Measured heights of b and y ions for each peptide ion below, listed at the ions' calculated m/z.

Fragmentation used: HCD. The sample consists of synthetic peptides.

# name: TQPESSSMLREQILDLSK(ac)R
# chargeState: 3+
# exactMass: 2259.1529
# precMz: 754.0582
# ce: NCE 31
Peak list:
1016.0306/1000 <y17++>
902.9829/260 <y15++>
230.1135/130 <b2+>
967.5042/120 <y16++>
545.3406/80 <y4+>
859.4669/60 <y14++>
815.9509/40 <y13++>
660.3675/30 <y5+>
773.4516/30 <y6+>
175.1190/20 <y1+>
772.4349/20 <y12++>
1143.6368/20 <y9+>
650.3726/10 <y10++>
706.9146/10 <y11++>
1487.7158/10 <b13+>

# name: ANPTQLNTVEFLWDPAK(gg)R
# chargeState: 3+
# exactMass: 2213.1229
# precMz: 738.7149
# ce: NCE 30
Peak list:
585.3467/1000 <y4+>
886.4530/550 <y6+>
700.3737/460 <y5+>
186.0873/200 <b2+>
293.1770/180 <y4++>
999.5370/130 <y7+>
1015.0287/130 <y16++>
443.7301/100 <y6++>
1275.6481/90 <y9+>
1146.6055/80 <y8+>
175.1190/70 <y1+>
739.3734/60 <b7+>
738.3857/50 <y11++>
638.3276/40 <y9++>
488.2939/30 <y3+>
500.2722/30 <y7++>
625.3304/30 <b6+>
1068.5320/30 <b10+>
1374.7164/30 <y10+>
350.6905/20 <y5++>
384.1878/20 <b4+>
417.2568/20 <y2+>
512.2463/20 <b5+>
573.8063/20 <y8++>
795.4072/20 <y12++>
840.4210/20 <b8+>
851.9492/20 <y13++>
915.9785/20 <y14++>
1589.8070/20 <y12+>
283.1401/10 <b3+>
939.4894/10 <b9+>
966.5023/10 <y15++>
1215.6005/10 <b11+>
1475.7642/10 <y11+>

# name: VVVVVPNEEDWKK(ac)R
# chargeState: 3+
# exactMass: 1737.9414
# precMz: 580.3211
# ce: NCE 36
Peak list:
622.3069/1000 <y9++>
199.1441/810 <b2+>
1243.6066/500 <y9+>
659.3987/240 <y4+>
298.2125/190 <b3+>
1146.5538/190 <y8+>
1032.5109/180 <y7+>
573.7805/170 <y8++>
903.4683/160 <y6+>
671.8411/150 <y10++>
774.4257/140 <y5+>
345.2245/80 <y2+>
175.1190/60 <y1+>
473.3195/60 <y3+>
397.2809/40 <b4+>
1342.6750/40 <y10+>
330.2030/30 <y4++>
516.7591/30 <y7++>

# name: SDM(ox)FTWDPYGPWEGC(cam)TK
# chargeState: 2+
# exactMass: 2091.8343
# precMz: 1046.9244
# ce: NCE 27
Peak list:
1194.5248/1000 <y10+>
1309.5518/390 <y11+>
934.4088/300 <y8+>
350.1017/210 <b3+>
1495.6311/200 <y12+>
598.2177/180 <b5+>
877.3873/160 <y7+>
465.2126/150 <y4+>
1596.6787/110 <y13+>
497.1701/90 <b4+>
899.3240/90 <b7+>
594.2552/70 <y5+>
784.2971/50 <b6+>
1097.4720/50 <y9+>
1159.4401/50 <b9+>
1743.7472/40 <y14+>
248.1605/30 <y2+>
147.1128/20 <y1+>
408.1911/20 <y3+>
597.7661/20 <y10++>
780.3345/20 <y6+>
1216.4615/20 <b10+>

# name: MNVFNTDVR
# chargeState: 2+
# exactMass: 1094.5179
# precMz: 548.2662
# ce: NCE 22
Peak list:
751.3734/1000 <y6+>
246.0907/990 <b2+>
850.4418/560 <y7+>
345.1591/540 <b3+>
604.3049/530 <y5+>
274.1874/280 <y2+>
964.4847/170 <y8+>
490.2620/130 <y4+>
425.7245/80 <y7++>
482.7460/80 <y8++>
492.2275/70 <b4+>
389.2143/60 <y3+>
822.3451/60 <b7+>
175.1190/50 <y1+>
606.2704/30 <b5+>
376.1903/10 <y6++>
707.3181/10 <b6+>

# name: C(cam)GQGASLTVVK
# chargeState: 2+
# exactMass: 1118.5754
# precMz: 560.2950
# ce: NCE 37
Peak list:
147.1128/1000 <y1+>
774.4720/910 <y8+>
218.0594/820 <b2+>
246.1812/770 <y2+>
646.4134/560 <y6+>
446.2973/540 <y4+>
346.1180/440 <b3+>
345.2496/420 <y3+>
717.4505/250 <y7+>
559.3813/180 <y5+>
959.5520/170 <y10+>
902.5306/120 <y9+>
403.1394/90 <b4+>

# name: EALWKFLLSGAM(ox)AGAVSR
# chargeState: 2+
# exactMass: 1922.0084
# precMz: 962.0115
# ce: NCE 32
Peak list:
922.4411/1000 <y10+>
1295.6776/987 <y13+>
314.1711/912 <b3+>
1035.5251/734 <y11+>
1148.6093/671 <y12+>
201.0870/658 <b2+>
775.4138/607 <b6+>
835.4091/443 <y9+>
712.3900/380 <y14++>
500.2504/354 <b4+>
888.4978/342 <b7+>
1423.7726/329 <y14+>
175.1190/253 <y1+>
1001.5818/177 <b8+>
262.1510/152 <y2+>
560.3151/152 <y6+>
805.4296/152 <y15++>
489.2780/114 <y5+>
778.3876/101 <y8+>
628.3453/89 <b5+>
707.3505/89 <y7+>
1088.6139/89 <b9+>
1609.8519/63 <y15+>
361.2194/51 <y3+>
432.2565/51 <y4+>
831.4396/51 <b16++>
897.4902/38 <y17++>

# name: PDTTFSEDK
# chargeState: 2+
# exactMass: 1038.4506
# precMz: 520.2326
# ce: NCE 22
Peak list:
827.3781/1000 <y7+>
942.4051/730 <y8+>
213.0870/610 <b2+>
726.3304/300 <y6+>
262.1397/280 <y2+>
625.2828/250 <y5+>
314.1347/230 <b3+>
478.2144/200 <y4+>
893.3523/140 <b8+>
147.1128/100 <y1+>
778.3254/100 <b7+>
415.1823/90 <b4+>
562.2507/70 <b5+>
391.1823/30 <y3+>
649.2828/20 <b6+>

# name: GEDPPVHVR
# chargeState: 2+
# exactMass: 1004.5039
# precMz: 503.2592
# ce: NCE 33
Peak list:
352.7137/1000 <y6++>
607.3674/450 <y5+>
704.4202/370 <y6+>
304.1874/190 <y5++>
187.0713/160 <b2+>
411.2463/90 <y3+>
302.0983/80 <b3+>
510.3147/50 <y4+>
175.1190/40 <y1+>
274.1874/30 <y2+>
410.2272/30 <y7++>
819.4471/30 <y7+>
399.1510/20 <b4+>

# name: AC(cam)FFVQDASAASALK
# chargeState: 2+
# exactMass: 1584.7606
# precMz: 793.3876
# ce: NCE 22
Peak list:
961.4949/1000 <y10+>
1060.5634/590 <y11+>
1207.6317/480 <y12+>
833.4363/450 <y9+>
232.0750/440 <b2+>
379.1435/430 <b3+>
1354.7002/410 <y13+>
625.2803/390 <b5+>
526.2119/360 <b4+>
677.8537/300 <y13++>
647.3723/180 <y7+>
718.4094/180 <y8+>
418.2660/140 <y4+>
753.3389/110 <b6+>
757.8690/100 <y14++>
560.3402/90 <y6+>
489.3031/80 <y5+>
147.1128/60 <y1+>
868.3658/60 <b7+>
939.4029/60 <b8+>
260.1969/50 <y2+>
331.2340/50 <y3+>
1168.5092/50 <b11+>
530.7853/30 <y11++>
1026.4349/30 <b9+>
1439.6624/30 <b14+>
604.3195/20 <y12++>
1097.4720/20 <b10+>
1255.5413/20 <b12+>